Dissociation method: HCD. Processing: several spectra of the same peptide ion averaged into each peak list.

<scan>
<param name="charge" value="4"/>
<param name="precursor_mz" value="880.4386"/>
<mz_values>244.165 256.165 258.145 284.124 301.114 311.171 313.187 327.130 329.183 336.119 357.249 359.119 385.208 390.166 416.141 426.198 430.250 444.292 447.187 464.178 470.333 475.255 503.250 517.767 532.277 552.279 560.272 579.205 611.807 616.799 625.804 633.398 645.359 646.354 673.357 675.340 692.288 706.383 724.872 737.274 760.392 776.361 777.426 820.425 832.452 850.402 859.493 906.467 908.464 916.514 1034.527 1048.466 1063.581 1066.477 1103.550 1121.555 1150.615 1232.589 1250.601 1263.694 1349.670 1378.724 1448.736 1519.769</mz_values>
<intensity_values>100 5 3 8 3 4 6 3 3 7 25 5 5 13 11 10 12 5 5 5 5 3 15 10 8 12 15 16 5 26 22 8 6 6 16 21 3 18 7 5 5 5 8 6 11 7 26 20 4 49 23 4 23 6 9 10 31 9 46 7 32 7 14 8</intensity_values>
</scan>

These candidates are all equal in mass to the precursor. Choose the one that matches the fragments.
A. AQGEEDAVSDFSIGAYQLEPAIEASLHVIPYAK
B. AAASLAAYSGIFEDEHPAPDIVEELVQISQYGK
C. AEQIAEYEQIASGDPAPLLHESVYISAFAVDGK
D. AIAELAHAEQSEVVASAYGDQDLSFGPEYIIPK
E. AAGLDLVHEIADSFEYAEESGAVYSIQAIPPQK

Chosen: D (AIAELAHAEQSEVVASAYGDQDLSFGPEYIIPK).

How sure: 0.99
Fragment ions: 244.165 y_2; 256.165 b_3; 258.145 internal-VAS; 284.124 internal-GPE; 301.114 internal-GDQ; 329.183 internal-VASA; 336.119 internal-YGD; 357.249 y_3; 359.119 internal-DQD; 385.208 b_4; 390.166 internal-PEY; 416.141 internal-GDQD; 430.250 y_7(2+); 447.187 internal-GPEY; 464.178 internal-YGDQ; 470.333 y_4; 503.250 internal-PEYI; 517.767 b_10(2+); 552.279 b_11-H2O(2+); 616.799 b_12-H2O(2+); 625.804 b_12(2+); 633.398 y_5; 675.340 b_13(2+); 706.383 b_7; 724.872 b_14(2+); 760.392 b_15(2+); 777.426 b_8; 859.493 y_7; 906.467 b_9; 916.514 y_8; 1034.527 b_10; 1063.581 y_9; 1103.550 b_11-H2O; 1121.555 b_11; 1150.615 y_10; 1232.589 b_12-H2O; 1250.601 b_12; 1263.694 y_11; 1349.670 b_13; 1378.724 y_12; 1448.736 b_14; 1519.769 b_15